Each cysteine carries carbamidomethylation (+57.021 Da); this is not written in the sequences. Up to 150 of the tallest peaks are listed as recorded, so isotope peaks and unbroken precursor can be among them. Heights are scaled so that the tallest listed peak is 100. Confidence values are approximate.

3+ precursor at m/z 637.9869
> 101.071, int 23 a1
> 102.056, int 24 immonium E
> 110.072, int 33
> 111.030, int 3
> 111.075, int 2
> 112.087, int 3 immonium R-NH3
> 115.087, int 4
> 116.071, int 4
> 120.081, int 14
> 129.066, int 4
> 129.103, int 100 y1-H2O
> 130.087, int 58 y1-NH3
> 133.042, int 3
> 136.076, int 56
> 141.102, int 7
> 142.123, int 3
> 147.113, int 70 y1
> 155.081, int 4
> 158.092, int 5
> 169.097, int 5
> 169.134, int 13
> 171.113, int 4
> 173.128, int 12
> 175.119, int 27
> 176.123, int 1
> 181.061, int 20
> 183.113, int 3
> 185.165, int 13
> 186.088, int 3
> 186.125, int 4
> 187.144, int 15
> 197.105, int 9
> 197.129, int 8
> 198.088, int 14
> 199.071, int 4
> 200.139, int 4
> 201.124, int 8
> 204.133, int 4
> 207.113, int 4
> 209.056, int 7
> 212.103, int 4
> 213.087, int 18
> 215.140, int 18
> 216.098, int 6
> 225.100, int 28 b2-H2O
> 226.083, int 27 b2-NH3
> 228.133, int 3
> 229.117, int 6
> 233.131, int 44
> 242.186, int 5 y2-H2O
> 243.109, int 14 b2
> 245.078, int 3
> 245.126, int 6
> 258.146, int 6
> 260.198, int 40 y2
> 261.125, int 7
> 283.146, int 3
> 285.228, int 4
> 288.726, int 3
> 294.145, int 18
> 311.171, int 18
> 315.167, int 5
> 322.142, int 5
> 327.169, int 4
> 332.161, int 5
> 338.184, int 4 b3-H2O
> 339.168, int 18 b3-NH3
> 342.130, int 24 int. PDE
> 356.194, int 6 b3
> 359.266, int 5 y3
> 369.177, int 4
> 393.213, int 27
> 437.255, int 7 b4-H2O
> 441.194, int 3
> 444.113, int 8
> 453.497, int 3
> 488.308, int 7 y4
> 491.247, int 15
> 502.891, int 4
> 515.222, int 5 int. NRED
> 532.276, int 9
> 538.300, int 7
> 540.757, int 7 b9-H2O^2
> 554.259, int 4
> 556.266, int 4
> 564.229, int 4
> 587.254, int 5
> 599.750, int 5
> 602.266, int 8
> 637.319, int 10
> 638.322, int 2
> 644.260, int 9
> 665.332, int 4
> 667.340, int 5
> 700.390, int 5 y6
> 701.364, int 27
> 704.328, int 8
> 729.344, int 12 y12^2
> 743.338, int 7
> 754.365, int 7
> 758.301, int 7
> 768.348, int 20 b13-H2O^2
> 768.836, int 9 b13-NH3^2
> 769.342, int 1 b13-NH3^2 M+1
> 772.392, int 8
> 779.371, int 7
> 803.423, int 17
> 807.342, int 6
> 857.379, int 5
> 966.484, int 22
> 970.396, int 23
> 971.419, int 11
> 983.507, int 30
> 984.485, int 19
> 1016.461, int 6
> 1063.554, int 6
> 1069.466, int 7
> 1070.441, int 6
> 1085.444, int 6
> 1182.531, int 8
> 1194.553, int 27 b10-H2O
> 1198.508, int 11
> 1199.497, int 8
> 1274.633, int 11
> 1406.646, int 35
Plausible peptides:
1. QNLVENREDNPDEVLK [0.99]
Mods: none
Theoretical neutral mass: 1910.9334 Da
Explained intensity: 36%
Backbone bonds with an ion: 8 of 15
Source protein: Cytidylate kinase (cmk, A0AA87NSD3)
Neutral mass: 1910.939 Da
Residues whose order the peaks leave open: Q1-N2, E5-N10, P11-D12

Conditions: Sample details: material: cell pellet. Digestion: trypsin. Run on Q Exactive.